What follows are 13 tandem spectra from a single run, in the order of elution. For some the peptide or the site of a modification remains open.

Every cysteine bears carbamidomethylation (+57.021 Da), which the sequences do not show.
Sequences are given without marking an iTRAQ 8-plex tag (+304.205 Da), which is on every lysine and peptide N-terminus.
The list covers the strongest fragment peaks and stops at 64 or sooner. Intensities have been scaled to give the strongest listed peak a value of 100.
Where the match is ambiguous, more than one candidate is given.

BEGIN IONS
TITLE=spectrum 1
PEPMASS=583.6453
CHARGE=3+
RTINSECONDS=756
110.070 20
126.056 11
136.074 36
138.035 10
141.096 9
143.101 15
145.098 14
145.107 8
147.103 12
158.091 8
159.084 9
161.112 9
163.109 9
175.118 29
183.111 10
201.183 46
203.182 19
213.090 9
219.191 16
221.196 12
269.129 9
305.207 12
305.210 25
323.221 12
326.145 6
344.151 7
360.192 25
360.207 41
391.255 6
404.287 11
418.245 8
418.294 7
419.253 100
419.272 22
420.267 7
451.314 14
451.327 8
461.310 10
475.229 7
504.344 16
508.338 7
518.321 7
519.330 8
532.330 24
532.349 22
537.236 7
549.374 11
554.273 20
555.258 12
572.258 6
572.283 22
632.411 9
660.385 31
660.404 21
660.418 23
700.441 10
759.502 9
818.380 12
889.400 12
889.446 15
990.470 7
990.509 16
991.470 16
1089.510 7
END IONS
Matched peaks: 175.118 y1+, 360.192 y3+, 475.229 y4+, 572.283 y5+, 818.380 y7+, 889.400 y8+, 990.470 y9+, 419.253 b1+, 532.330 b2+, 660.404 b3+, 158.091 y1-NH3+, 554.273 y5-H2O+, 555.258 y5-NH3+, 391.255 a1+, 504.344 a2+, 632.411 a3+, 136.074 Y immonium, 305.210 tag ion
Shortlist: {"NLQVTAT[-18.0106]YPDGQR": "about even, 60%", "NLQVTATYPD[-18.0106]GQR": "less likely, 25%"}
The site of the modification is ambiguous.

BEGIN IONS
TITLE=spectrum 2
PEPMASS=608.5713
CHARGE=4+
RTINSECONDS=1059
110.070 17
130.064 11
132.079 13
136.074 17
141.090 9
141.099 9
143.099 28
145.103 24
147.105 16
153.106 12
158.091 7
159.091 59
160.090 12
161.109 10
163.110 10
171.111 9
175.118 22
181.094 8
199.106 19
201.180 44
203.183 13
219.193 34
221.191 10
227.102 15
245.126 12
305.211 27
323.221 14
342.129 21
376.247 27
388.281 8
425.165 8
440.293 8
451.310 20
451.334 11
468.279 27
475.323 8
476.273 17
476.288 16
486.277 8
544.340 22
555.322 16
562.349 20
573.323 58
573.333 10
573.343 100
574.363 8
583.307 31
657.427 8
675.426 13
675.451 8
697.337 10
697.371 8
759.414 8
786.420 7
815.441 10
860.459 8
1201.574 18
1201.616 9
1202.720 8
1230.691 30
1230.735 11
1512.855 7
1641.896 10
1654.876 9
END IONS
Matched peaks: 175.118 y1+, 476.288 y4+, 573.333 y5+, 759.414 y6+, 860.459 y7+, 1201.574 y10+, 468.279 b1+, 583.307 b2+, 697.337 b3+, 1230.691 b5+, 786.420 b8++, 158.091 y1-NH3+, 245.126 y2-NH3+, 555.322 y5-H2O+, 1654.876 b9-H2O+, 342.129 int. PED, 136.074 Y immonium, 159.091 W immonium, 305.211 tag ion
Shortlist: {"YN[+0.9840]NTKPEDTWPTISR": "highly likely, 90%", "YNN[+0.9840]TKPEDTWPTISR": "less likely, 5%"}
The site of the modification is ambiguous.
Intensity explained: 32%
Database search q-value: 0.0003
From protein: Uncharacterized protein (Ahy_A05g021779, A0A445CYG4)

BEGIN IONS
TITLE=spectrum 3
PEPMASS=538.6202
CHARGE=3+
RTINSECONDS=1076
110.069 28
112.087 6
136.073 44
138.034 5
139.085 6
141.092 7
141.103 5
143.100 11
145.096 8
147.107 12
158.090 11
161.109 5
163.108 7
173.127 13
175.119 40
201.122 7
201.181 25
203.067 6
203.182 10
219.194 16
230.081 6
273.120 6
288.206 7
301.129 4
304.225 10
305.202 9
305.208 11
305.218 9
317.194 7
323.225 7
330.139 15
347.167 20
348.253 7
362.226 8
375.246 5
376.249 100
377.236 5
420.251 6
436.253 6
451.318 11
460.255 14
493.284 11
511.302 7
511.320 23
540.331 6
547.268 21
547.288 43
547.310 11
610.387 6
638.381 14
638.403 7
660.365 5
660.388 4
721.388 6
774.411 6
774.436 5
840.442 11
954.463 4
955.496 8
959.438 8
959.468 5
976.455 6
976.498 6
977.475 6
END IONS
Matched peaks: 175.119 y1+, 347.167 y3+, 460.255 y4+, 547.288 y5+, 660.365 y6+, 774.411 y7+, 976.455 y9+, 376.249 b1+, 638.381 b3+, 840.442 b5+, 158.090 y1-NH3+, 273.120 y2-NH3+, 330.139 y3-NH3+, 959.438 y9-NH3+, 348.253 a1+, 511.320 a2+, 610.387 a3+, 173.127 int. LS-CO, 201.122 int. LS, 203.067 int. SN[+0.9840], 112.087 R-NH3 immonium, 136.073 Y immonium
Shortlist: {"AYVSN[+0.9840]NLSLGDR": "more likely than not, 80%", "AYVSNNLSLGDR with an M+1 precursor": "less likely, 15%"}
Either deamidation, or the instrument picked a heavier isotope.
From protein: Eukaryotic translation initiation factor 3 subunit F (Ahy_A10g049714, A0A444X2Q0)

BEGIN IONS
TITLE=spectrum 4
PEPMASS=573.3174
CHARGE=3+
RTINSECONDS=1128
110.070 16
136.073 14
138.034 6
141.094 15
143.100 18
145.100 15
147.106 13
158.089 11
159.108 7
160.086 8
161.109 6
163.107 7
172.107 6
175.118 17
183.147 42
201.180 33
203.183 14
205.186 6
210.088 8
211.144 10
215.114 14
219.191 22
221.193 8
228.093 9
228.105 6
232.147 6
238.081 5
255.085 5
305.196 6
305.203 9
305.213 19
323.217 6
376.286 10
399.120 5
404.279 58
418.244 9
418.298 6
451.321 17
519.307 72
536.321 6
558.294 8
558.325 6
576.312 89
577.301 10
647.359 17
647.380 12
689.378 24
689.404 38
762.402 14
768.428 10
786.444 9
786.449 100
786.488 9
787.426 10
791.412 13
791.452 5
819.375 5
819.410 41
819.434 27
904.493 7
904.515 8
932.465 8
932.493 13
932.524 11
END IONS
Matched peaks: 175.118 y1+, 418.244 y4+, 576.312 y6+, 689.404 y7+, 786.449 y8+, 404.279 b1+, 519.307 b2+, 647.359 b3+, 762.402 b4+, 819.410 b5+, 932.493 b6+, 215.114 y2-NH3+, 558.294 y6-H2O+, 768.428 y8-H2O+, 376.286 a1+, 183.147 int. LP-CO, 211.144 int. LP, 305.213 tag ion
Shortlist: {"VDQN[+0.9840]GLPLGTSVGR": "almost certain, 98%"}
Intensity explained: 54%
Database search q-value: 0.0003

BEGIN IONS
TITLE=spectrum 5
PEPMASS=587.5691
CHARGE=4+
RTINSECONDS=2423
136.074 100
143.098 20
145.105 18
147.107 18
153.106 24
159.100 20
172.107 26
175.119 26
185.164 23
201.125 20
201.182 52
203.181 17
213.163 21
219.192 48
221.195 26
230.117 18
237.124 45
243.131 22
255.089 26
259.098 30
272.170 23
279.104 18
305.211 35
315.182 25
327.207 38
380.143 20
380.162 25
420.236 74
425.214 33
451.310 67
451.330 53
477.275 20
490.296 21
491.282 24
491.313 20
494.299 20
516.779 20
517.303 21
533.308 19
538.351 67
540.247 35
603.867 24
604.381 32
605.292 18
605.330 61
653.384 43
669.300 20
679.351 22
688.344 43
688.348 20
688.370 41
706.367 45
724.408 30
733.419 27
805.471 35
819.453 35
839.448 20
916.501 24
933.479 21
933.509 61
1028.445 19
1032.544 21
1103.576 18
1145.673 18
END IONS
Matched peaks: 451.310 y1+, 538.351 y2+, 653.384 y3+, 724.408 y4+, 839.448 y5+, 420.236 b1+, 605.330 b3+, 706.367 b4+, 819.453 b5+, 933.509 b6+, 1032.544 b7+, 688.348 b4-H2O+, 380.143 int. TYD, 477.275 int. LVTY, 136.074 Y immonium, 305.211 tag ion
Shortlist: {"N[+0.9840]GQTLNVLVTYDAN[+0.9840]SK": "highly likely, 95%"}
Intensity explained: 36%
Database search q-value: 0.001
From protein: Mannose/glucose-binding lectin (B4UWC8)

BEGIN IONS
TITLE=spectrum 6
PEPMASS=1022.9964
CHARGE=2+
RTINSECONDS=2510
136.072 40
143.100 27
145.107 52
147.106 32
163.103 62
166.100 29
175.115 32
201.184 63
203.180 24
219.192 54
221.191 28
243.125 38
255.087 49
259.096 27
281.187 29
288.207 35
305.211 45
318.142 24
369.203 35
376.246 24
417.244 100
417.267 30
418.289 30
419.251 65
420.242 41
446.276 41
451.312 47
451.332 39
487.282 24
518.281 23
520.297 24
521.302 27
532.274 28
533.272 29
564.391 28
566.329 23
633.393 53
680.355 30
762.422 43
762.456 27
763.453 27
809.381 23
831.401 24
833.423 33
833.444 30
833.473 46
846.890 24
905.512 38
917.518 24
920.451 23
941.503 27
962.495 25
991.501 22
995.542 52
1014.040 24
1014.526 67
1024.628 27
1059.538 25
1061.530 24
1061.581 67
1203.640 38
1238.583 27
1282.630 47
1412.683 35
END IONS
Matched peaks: 288.207 y2+, 417.244 y3+, 532.274 y4+, 1282.630 y11+, 419.251 b1+, 520.297 b2+, 633.393 b3+, 762.422 b4+, 833.473 b5+, 521.302 b2+ 13C
Shortlist: {"NTLEAAFNAEFN[+0.9840]EIR with an M+1 precursor": "about even, 55%", "NTLEAAFN[+0.9840]AEFN[+0.9840]EIR": "less likely, 25%"}
Either deamidation, or the instrument picked a heavier isotope.

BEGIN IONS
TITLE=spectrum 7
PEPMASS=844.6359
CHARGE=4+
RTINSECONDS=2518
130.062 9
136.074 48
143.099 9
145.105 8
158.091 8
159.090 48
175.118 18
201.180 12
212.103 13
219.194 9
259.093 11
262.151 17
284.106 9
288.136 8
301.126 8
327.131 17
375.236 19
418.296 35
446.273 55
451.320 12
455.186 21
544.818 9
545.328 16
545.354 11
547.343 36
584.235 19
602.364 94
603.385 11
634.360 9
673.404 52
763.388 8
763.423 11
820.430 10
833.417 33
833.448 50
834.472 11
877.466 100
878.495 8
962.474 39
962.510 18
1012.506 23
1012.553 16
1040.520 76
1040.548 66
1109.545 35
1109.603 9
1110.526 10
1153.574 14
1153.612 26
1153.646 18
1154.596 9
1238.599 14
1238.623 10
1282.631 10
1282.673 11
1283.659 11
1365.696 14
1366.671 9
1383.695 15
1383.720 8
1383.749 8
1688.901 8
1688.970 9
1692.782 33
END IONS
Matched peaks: 175.118 y1+, 262.151 y2+, 375.236 y3+, 446.273 y4+, 602.364 y6+, 673.404 y7+, 833.417 y8+, 962.474 y9+, 1109.545 y10+, 1238.599 y11+, 1692.782 y15+, 418.296 b1+, 547.343 b2+, 634.360 b3+, 763.423 b4+, 820.430 b5+, 877.466 b6+, 1040.520 b7+, 1153.612 b8+, 1282.631 b9+, 1383.695 b10+, 158.091 y1-NH3+, 1365.696 b10-H2O+, 212.103 int. NP, 288.136 int. TW, 327.131 int. NPN[+0.9840], 455.186 int. PN[+0.9840]NQ, 584.235 int. PN[+0.9840]NQE, 136.074 Y immonium, 159.090 W immonium
Shortlist: {"IESEGGYIETWNPN[+0.9840]NQEFQ[+0.9840]CAGVALSR": "less likely, 35%", "IESEGGYIETWNPNN[+0.9840]QEFQ[+0.9840]CAGVALSR": "less likely, 30%", "IESEGGYIETWNPNNQ[+0.9840]EFQ[+0.9840]CAGVALSR": "less likely, 15%", "IESEGGYIETWNPNNQEFQ[+0.9840]CAGVALSR with an M+1 precursor": "less likely, 15%"}

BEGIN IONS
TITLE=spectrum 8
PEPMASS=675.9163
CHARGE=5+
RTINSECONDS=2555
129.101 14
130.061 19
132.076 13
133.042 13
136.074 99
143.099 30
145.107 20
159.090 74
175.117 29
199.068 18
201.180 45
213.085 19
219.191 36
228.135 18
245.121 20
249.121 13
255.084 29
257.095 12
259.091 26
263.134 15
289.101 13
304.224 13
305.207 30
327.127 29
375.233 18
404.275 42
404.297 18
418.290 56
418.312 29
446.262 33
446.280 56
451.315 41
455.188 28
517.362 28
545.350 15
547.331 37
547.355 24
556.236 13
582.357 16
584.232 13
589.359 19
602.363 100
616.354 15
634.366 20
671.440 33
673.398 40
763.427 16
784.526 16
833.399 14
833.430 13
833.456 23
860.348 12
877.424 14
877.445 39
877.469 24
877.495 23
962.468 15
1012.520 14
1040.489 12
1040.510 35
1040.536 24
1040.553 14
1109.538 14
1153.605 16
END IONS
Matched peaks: 175.117 y1+, 375.233 y3+, 446.280 y4+, 545.350 y5+, 602.363 y6+, 673.398 y7+, 833.430 y8+, 962.468 y9+, 1109.538 y10+, 418.290 b1+, 547.331 b2+, 634.366 b3+, 763.427 b4+, 877.445 b6+, 1040.510 b7+, 1153.605 b8+, 245.121 y2-NH3+, 616.354 b3-H2O+, 1012.520 a7+, 228.135 int. AGV, 133.042 C(cam) immonium, 136.074 Y immonium, 159.090 W immonium
Shortlist: {"IESEGGYIETWNPNNQEFQ[+0.9840]CAGVALSR with an M+1 precursor": "less likely, 30%", "LESEGGYIETWNPNNQEFECAGVALSR with an M+1 precursor": "less likely, 25%", "IESEGGYIETWNPNN[+0.9840]QEFQ[+0.9840]CAGVALSR": "less likely, 10%", "IESEGGYIETWN[+0.9840]PNNQEFQ[+0.9840]CAGVALSR": "less likely, 10%"}

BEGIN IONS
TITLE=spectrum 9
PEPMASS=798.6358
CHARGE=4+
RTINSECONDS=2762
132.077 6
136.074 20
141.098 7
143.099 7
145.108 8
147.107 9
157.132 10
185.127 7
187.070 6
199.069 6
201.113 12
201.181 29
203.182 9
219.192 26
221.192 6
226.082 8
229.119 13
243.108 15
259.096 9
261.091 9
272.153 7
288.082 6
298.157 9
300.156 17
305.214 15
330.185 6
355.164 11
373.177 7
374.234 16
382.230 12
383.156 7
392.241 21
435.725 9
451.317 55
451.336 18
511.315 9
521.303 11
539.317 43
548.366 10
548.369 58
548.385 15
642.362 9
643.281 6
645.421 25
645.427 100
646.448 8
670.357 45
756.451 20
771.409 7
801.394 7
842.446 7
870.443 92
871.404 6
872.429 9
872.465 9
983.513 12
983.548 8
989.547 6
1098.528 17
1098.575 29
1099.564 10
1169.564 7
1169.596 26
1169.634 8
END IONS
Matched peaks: 451.317 y1+, 548.369 y2+, 645.421 y3+, 989.547 y6+, 392.241 b1+, 539.317 b2+, 670.357 b3+, 870.443 b5+, 983.513 b6+, 1098.528 b7+, 1169.596 b8+, 756.451 y4-NH3+, 521.303 b2-H2O+, 511.315 a2+, 642.362 a3+, 157.132 int. AI-CO, 185.127 int. AI, 187.070 int. DA, 229.119 int. ID, 243.108 int. NQ, 261.091 int. ME, 288.082 int. DN[+0.9840]G, 300.156 int. AID, 136.074 Y immonium, 305.214 tag ion
Shortlist: {"SFMEAIDAIDN[+0.9840]GINQYDTDQPPK": "about even, 60%", "SFMEAIDAIDNGINQYDTDQPPK with an M+1 precursor": "less likely, 15%", "SFMEAIDAIDNGIN[+0.9840]QYDTDQPPK": "less likely, 10%"}
Either deamidation, or the instrument picked a heavier isotope.

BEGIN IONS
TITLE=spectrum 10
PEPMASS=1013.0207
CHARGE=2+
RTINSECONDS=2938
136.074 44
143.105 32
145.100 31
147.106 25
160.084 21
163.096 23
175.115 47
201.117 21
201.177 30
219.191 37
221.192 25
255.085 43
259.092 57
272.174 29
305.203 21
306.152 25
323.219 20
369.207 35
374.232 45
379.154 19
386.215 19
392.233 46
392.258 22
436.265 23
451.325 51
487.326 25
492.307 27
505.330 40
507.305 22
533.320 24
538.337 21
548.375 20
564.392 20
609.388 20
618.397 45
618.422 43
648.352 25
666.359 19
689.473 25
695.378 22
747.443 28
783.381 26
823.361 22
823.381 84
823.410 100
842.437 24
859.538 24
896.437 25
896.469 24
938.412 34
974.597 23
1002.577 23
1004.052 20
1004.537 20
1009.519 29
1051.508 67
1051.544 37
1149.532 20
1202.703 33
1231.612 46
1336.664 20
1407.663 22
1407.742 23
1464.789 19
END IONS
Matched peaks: 823.381 y7+, 938.412 y8+, 1051.508 y9+, 1336.664 y12+, 1407.663 y13+, 505.330 b2+, 618.422 b3+, 974.597 b7+, 1202.703 b9+, 487.326 b2-H2O+, 1004.052 parent-H2O++, 1004.537 parent-NH3++
Shortlist: {"SILAGLDLN[+0.9840]CGNFLGR": "more likely than not, 65%"}

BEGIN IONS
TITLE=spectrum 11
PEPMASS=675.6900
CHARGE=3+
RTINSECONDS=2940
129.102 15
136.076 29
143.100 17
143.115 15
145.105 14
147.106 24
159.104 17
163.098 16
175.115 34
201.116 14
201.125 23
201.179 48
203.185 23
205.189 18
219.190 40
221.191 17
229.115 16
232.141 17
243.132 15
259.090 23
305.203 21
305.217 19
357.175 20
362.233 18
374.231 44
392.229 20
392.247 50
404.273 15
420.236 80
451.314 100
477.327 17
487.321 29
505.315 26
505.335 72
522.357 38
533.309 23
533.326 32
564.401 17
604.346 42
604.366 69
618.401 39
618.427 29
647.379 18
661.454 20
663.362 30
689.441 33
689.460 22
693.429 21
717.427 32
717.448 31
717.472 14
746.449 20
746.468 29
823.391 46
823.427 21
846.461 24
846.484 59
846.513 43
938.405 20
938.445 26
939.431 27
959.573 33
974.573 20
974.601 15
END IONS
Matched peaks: 175.115 y1+, 232.141 y2+, 663.362 y6+, 823.391 y7+, 938.405 y8+, 392.247 b1+, 505.335 b2+, 618.401 b3+, 689.441 b4+, 746.468 b5+, 974.573 b7+, 487.321 b2-H2O+, 477.327 a2+, 661.454 a4+, 357.175 int. AGLD
Shortlist: {"SILAGLDLN[+0.9840]CGNFLGR": "highly likely, 95%", "SILAGLDLNCGNFLGR with an M+1 precursor": "less likely, 5%"}
Either deamidation, or the instrument picked a heavier isotope.
Intensity explained: 26%
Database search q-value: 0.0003

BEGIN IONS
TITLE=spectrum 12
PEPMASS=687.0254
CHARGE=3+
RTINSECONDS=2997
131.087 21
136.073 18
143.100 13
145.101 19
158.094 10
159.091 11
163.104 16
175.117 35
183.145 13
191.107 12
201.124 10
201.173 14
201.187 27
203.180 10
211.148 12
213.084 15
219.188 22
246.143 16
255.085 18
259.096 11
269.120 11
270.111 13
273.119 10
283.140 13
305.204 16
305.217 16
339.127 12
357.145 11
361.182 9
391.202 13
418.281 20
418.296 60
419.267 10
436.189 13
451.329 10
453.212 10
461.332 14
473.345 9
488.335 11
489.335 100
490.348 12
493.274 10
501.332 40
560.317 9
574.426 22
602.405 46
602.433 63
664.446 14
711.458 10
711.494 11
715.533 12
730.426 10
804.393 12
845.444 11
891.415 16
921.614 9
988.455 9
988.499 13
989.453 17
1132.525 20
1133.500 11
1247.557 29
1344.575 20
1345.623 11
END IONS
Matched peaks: 175.117 y1+, 453.212 y3+, 891.415 y7+, 988.455 y8+, 1132.525 y10+, 1247.557 y11+, 1344.575 y12+, 418.296 b1+, 489.335 b2+, 158.094 y1-NH3+, 273.119 y2-NH3+, 436.189 y3-NH3+, 461.332 a2+, 574.426 a3+, 270.111 int. PN[+0.9840]G, 136.073 Y immonium
Shortlist: {"LALLPN[+0.9840]GSPSGFFYDR": "highly likely, 90%"}
Intensity explained: 35%
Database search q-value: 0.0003
From protein: (+)-neomenthol dehydrogenase (Ahy_A02g009446, A0A445EH43)

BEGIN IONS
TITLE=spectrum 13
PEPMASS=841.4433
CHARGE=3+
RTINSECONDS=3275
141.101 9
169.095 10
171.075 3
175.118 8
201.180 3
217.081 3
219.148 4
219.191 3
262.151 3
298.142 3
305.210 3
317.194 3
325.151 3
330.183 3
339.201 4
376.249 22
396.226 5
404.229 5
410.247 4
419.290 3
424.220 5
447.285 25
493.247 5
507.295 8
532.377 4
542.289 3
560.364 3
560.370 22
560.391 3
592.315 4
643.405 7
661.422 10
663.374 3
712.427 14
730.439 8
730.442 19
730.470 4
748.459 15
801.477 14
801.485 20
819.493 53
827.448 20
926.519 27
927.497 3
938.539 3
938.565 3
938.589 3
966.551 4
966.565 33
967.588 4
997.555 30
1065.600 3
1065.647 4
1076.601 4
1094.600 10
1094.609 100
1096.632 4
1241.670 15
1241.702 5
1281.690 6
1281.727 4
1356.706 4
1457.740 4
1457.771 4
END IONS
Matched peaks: 175.118 y1+, 317.194 y3+, 404.229 y4+, 827.448 y9+, 926.519 y10+, 997.555 y11+, 1094.600 y12+, 1241.670 y13+, 1356.706 y14+, 1457.740 y15+, 376.249 b1+, 447.285 b2+, 560.370 b3+, 661.422 b4+, 748.459 b5+, 819.493 b6+, 966.551 b7+, 1281.690 b10+, 1076.601 y12-H2O+, 643.405 b4-H2O+, 730.439 b5-H2O+, 801.477 b6-H2O+, 419.290 a2+, 532.377 a3+, 938.565 a7+, 217.081 int. TD, 325.151 int. AVN[-17.0265]G
Shortlist: {"AALTSAFVTDFPAVN[-17.0265]GLGVSAAR": "more likely than not, 70%"}

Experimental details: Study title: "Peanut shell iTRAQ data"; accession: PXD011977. The sample under study is from Arachis hypogaea. Recorded for this sample: run type: fraction series; material: shell; extract: high-pH reversed-phase peptide fraction; itraq channels: mixed treatment conditions. Proteolysis was carried out with trypsin. Instrument used: TripleTOF 5600.